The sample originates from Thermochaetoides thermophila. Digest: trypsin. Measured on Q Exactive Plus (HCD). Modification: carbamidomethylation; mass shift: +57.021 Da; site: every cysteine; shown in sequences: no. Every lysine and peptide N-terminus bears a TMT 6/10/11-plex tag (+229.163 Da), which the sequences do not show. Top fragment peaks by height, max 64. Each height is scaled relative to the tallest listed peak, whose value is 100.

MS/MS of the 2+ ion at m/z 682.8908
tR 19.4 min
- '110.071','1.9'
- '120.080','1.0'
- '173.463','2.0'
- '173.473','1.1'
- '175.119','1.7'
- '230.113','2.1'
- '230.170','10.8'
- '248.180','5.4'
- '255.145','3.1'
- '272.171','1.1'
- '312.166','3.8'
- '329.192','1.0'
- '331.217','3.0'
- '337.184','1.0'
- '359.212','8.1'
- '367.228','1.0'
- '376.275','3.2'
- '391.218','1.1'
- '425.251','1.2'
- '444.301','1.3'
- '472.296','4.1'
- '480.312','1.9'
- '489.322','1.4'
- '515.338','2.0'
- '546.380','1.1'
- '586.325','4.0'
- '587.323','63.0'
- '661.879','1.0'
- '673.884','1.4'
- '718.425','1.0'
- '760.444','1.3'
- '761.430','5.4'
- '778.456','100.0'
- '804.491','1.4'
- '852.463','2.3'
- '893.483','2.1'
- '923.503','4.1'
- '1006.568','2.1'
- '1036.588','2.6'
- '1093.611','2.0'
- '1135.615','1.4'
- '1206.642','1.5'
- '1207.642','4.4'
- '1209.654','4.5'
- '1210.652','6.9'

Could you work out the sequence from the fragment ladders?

Converting the precursor at m/z 682.8908 (2+) to neutral mass gives 1363.767 Da.

From the C-terminus, the y series, with water plus one proton (19.018) as its origin:
y1 175.119: +156.101 = R
y2 272.171: +97.052 = P
y3 329.192: +57.021 = G
y(n) 778.456: +449.264 = unidentified residues
y(n) 893.483: +115.027 = D
y(n) 1006.568: +113.085 = L/I
Step from the last y ion to MH+: 358.21 = E with the terminal +229.16

In the b series, reading runs from the N-terminus and begins at a proton (1.007):
b1 359.212: +358.205 = E with the terminal +229.16
b2 472.296: +113.084 = L/I
b3 587.323: +115.027 = D
b(n) 852.463: +265.140 = unidentified residues
b(n) 923.503: +71.040 = A
b(n) 1036.588: +113.085 = L/I
b(n) 1093.611: +57.023 = G
How far from the last b ion to MH+ minus water? 253.15 = a mass that would fit P + R

What the steps support is ELD<gap 265.140>ALGPR; they leave the rest open. L = Leu or Ile.

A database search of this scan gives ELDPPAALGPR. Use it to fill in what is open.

265.140: PPA, 265.143 by calculation
Its calculated mass is 1363.766 Da, and the precursor gives 1363.767.

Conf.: 99%
Annotation: [(175.119, "y1+ +R"), (272.171, "y2+ +P"), (329.192, "y3+ +G"), (778.456, "y8+"), (893.483, "y9+ +D"), (1006.568, "y10+ +L"), (359.212, "b1+ +E"), (472.296, "b2+ +L"), (587.323, "b3+ +D"), (852.463, "b6+ +PPA"), (923.503, "b7+ +A"), (1036.588, "b8+ +L"), (1093.611, "b9+ +G"), (255.145, "y2-NH3+"), (312.166, "y3-NH3+"), (425.251, "y4-NH3+"), (761.430, "y8-NH3+"), (331.217, "a1+"), (444.301, "a2+"), (673.884, "precursor-H2O++"), (337.184, "internal-PPAA"), (230.170, "tag ion")]